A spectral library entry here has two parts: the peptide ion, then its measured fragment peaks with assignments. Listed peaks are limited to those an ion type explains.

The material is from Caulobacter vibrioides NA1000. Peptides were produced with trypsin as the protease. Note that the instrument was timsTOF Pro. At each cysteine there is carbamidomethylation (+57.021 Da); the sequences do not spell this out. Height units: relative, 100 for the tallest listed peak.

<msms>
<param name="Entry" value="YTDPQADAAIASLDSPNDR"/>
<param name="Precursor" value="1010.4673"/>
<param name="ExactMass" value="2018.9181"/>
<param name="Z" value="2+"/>
<mass>2019.928 1640.781 974.452 501.242 903.417 588.278 862.355 1046.477 703.301 676.301 1087.548 1344.630 380.139 791.324 605.256 934.399 933.397 1158.563 878.408 816.383 1117.533 412.184 685.291 1415.698 341.144</mass>
<height>100 25 17 10 10 7 6 6 5 5 5 5 4 4 3 3 3 3 3 3 2 2 1 1 1</height>
<label>"p" "y16" "y9" "y4" "y8" "y5" "b8" "b10" "y6" "b6" "y10" "y13" "b3" "b7" "b5" "b9 iso1" "b9" "y11" "y17^2+" "y7" "b11" "int. DPQA" "y6-H2O" "y14" "int. DPQ"</label>
</msms>
Probability: 0.99

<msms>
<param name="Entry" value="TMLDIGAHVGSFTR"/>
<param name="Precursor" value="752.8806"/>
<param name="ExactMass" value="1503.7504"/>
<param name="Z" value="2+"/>
<mass>1504.758 931.475 1272.670 567.287 1159.586 803.419 461.207 1044.557 666.359 874.455 1403.704 938.480 233.094 574.284 205.099 839.412 360.157 743.877 266.125 346.174 546.292 631.313 443.195 402.207 786.394 510.264 914.448</mass>
<height>100 29 20 19 18 16 16 13 13 7 7 6 4 3 3 3 3 2 2 2 2 2 2 2 1 1 1</height>
<label>"p" "y9" "y12" "y5" "y11" "y7" "b4" "y10" "y6" "y8" "y13" "b9" "b2" "b5" "a2" "b8" "int. MLD" "p-H2O^2+" "int. GAH" "b3" "a5" "b6" "b4-H2O" "y7^2+" "y7-NH3" "y4" "y9-NH3"</label>
</msms>
Probability: 0.99

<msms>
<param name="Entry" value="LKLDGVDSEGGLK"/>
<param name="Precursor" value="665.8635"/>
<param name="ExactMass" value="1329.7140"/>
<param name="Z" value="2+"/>
<mass>1330.721 1089.535 1217.634 609.320 976.455 861.430 705.341 355.269 1071.527 470.293 590.314 374.240 385.207 804.413 656.861 357.209 626.388 242.188 317.214 503.277 337.257</mass>
<height>100 21 20 11 9 9 6 6 5 5 5 3 3 2 2 2 2 2 1 1 1</height>
<label>"p" "y11" "y12" "y12^2+" "y10" "y9" "y7" "b3" "b11" "b4" "y6" "y4" "int. LDGV" "y8" "p-H2O^2+" "y4-NH3" "b6" "b2" "y3" "y5" "b3-H2O"</label>
</msms>
Probability: 0.99

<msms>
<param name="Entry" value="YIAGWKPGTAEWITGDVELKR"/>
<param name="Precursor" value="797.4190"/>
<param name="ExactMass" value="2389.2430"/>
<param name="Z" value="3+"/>
<mass>2390.243 2114.100 1174.583 816.456 249.158 1030.588 1671.880 700.363 900.484 917.509 1799.990 1216.667 759.427 277.153 416.297 791.747 680.840 644.410 348.193</mass>
<height>100 35 15 13 9 9 8 7 7 6 6 6 4 4 4 4 3 3 3</height>
<label>"p" "y19" "b11" "b7" "a2" "y9" "y15" "y12-NH3^2+" "y16^2+" "y8" "y16" "y10" "y6" "b2" "y3" "p-NH3^3+" "b12^2+" "y5" "b3"</label>
</msms>
Probability: 0.99

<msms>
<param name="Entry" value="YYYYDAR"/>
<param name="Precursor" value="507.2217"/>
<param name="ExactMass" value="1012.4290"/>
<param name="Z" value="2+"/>
<mass>687.309 299.138 524.246 850.371 246.153 442.160 327.135 229.128 669.288 254.115 361.182 350.132 279.100 344.155 490.201 425.693</mass>
<height>100 44 37 34 29 10 8 5 5 4 3 3 3 3 2 2</height>
<label>"y5" "a2" "y4" "y6" "y2" "int. YYD" "b2" "y2-NH3" "y5-H2O" "y4-NH3^2+" "y3" "int. YDA" "int. YD" "y5^2+" "b3" "y6^2+"</label>
</msms>
Probability: 0.99